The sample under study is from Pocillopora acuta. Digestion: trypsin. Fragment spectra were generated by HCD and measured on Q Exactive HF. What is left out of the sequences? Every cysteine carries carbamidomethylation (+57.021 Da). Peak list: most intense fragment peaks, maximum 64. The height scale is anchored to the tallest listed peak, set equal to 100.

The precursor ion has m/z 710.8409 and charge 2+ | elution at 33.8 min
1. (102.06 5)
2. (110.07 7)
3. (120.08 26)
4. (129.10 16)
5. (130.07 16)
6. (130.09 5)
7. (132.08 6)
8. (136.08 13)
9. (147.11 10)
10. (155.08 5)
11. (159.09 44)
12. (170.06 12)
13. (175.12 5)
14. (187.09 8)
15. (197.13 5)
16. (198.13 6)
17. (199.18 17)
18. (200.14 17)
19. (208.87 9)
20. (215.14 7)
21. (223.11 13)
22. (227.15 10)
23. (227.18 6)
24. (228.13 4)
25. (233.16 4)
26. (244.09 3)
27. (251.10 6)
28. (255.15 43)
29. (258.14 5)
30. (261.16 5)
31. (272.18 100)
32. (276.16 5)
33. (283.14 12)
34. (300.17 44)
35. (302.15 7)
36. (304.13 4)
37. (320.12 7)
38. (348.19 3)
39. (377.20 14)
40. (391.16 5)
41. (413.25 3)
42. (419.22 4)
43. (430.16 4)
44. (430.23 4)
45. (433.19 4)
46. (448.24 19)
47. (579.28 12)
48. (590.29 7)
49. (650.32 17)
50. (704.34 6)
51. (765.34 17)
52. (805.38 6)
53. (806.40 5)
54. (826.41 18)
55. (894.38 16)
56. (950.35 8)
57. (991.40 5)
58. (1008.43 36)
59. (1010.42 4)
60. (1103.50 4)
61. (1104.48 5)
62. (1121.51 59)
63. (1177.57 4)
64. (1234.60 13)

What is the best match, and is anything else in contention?
* WLLNEDAMATEK (high, 99%)

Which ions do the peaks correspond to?
y1: 147.11
y2: 276.16
y3: 377.20
y4: 448.24
y5: 579.28
y6: 650.32
y7: 765.34
y8: 894.38
y9: 1008.43
y10: 1121.51
y11: 1234.60
b2: 300.17
b3: 413.25
y1-H2O: 129.10
y1-NH3: 130.09
y2-H2O: 258.14
y4-H2O: 430.23
y9-NH3: 991.40
y10-H2O: 1103.50
y10-NH3: 1104.48
a2: 272.18
int(LL-CO): 199.18
int(LL): 227.18
int(LN): 228.13
int(NE): 244.09
int(NEDA): 430.16
E immonium: 102.06
W immonium: 159.09